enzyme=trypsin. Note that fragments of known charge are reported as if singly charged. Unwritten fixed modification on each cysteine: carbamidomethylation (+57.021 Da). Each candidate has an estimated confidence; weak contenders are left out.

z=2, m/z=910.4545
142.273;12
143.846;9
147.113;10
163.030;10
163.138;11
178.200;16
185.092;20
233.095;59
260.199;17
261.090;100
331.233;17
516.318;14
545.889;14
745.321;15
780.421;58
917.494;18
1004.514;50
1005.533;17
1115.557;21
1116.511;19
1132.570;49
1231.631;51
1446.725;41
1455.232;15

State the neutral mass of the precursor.
1818.894 Da; that is (m/z − 1.00728) times 2.

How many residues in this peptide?
16 amino acid residues.

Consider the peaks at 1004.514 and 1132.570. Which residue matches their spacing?
The residue mass of glutamine (Q) is 128.059, which matches the gap of 128.056.

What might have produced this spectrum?
EMISQVQSHYTGQAIK
Match confidence: secure, 99%
Also possible: -

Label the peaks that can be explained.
{"b2": 261.090, "a2": 233.095, "y7": 780.421, "y11": 1231.631, "y9": 1004.514, "y10": 1132.570, "y13": 1446.725, "y10-NH3": 1115.557, "y8": 917.494, "y3": 331.233, "y2": 260.199, "y5": 516.318, "y1": 147.113}

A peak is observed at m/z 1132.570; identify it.
At m/z 1132.570 the ion is y10, which denotes the last 10 residues (QSHYTGQAIK), charge 1+.

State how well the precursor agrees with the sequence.
Since the calculated m/z is 910.4540, the error works out to +0.6 ppm.

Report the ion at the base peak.
The signal at m/z 261.090 is annotated b2: the first 2 residues (EM), charge 1+.

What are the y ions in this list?
y1, y2, y3, y5, y7, y8, y9, y10, y11 and y13.